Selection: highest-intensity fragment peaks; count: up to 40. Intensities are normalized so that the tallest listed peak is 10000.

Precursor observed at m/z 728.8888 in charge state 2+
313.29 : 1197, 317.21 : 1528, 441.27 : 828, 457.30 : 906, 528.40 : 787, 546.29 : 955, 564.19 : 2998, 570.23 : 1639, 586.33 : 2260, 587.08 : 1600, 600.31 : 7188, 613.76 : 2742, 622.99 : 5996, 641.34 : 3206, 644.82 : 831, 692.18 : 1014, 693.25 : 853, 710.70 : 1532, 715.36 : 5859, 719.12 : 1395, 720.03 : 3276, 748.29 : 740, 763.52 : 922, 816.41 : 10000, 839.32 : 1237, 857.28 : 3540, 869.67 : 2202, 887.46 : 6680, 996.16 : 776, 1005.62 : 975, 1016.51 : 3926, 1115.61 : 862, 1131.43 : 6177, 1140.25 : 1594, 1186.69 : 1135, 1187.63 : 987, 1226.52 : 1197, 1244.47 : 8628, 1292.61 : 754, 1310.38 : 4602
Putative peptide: VILDEATDPWGIK - 0.99
Calculated monoisotopic mass: 1455.7609 Da | Precursor error: +1.4 ppm | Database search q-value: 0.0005 | Measured neutral mass: 1455.763 Da | Order taken from the database: V1-I2, P9-W10, G11-K13
Peaks accounted for: y3 = 317.21, y5 = 600.31, y6 = 715.36, y7 = 816.41, y8 = 887.46, y9 = 1016.51, y10 = 1131.43, y11 = 1244.47, y11^2 = 622.99, b4 = 441.27, b5 = 570.23, b6 = 641.34, b8 = 857.28, y11-18 = 1226.52, y11-18^2 = 613.76, b8-18 = 839.32, b12-18 = 1292.61, p-18^2 = 720.03

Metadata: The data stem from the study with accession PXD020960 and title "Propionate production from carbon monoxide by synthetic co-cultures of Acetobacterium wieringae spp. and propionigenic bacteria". Species in the dataset: Acetobacterium wieringae and Anaerotignum neopropionicum DSM 3847. The study asks how a synthetic co-culture of the carboxydotrophic acetogen Acetobacterium wieringae strain JM and the propionigenic Anaerotignum neopropionicum converts carbon monoxide into propionate. Co-cultures grown on CO with acetate were sampled for proteomics at the acetogenic phase (day 4) and at later propionigenic phases (days 11 and 15); gel lanes were cut into slices and measured separately. Digested with trypsin. How were the spectra acquired? On LTQ Orbitrap, using CID. Expect fragment mass errors of up to 0.5 m/z.